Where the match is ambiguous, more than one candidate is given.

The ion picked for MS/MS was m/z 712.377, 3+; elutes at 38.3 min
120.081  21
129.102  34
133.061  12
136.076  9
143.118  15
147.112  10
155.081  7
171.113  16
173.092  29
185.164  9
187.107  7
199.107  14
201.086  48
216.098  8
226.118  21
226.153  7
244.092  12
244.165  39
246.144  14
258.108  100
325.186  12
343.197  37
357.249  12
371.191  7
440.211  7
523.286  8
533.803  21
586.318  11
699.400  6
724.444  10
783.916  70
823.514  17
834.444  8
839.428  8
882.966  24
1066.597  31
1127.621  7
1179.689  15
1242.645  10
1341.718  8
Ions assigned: 129.102 [y1-H2O], 143.118 [internal GL-CO], 147.112 [y1], 171.113 [internal GL], 173.092 [a2], 199.107 [internal PT], 201.086 [b2], 226.118 [internal PQ], 226.153 [y2-H2O], 244.165 [y2], 258.108 [b3], 325.186 [internal PQV], 343.197 [a4], 357.249 [y3], 371.191 [b4], 440.211 [internal PQVD], 523.286 [internal PTPQV], 586.318 [y6], 699.400 [y7], 783.916 [y14²⁺], 834.444 [y15²⁺], 882.966 [y16²⁺], 1127.621 [y10], 1242.645 [y11], 1341.718 [y12]
Rank 1: AEGLPTPQVDWNKIGGDLPK (99%)
Elemental formula: C96H151N25O30
Monoisotopic mass: 2134.1059 Da
Matched intensity: 73%
Backbone bonds with an ion: 13 of 19
From protein: Neural cell adhesion molecule L1-like protein (CHL1, O00533)
Protein positions: 264-283
Observed mass: 2134.109 Da
Order not fixed by the main ion series: A1-E2, P7-Q8, W11-K13, G15-D17

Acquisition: In terms of species, the sample is from Homo sapiens. Recorded for this sample: material: urine; clinical group: healthy; extract: protein fraction (ultrafiltration retentate, digested); fraction: fraction 6; method: LC-MS/MS, Q Exactive. The spectra were recorded with HCD fragmentation.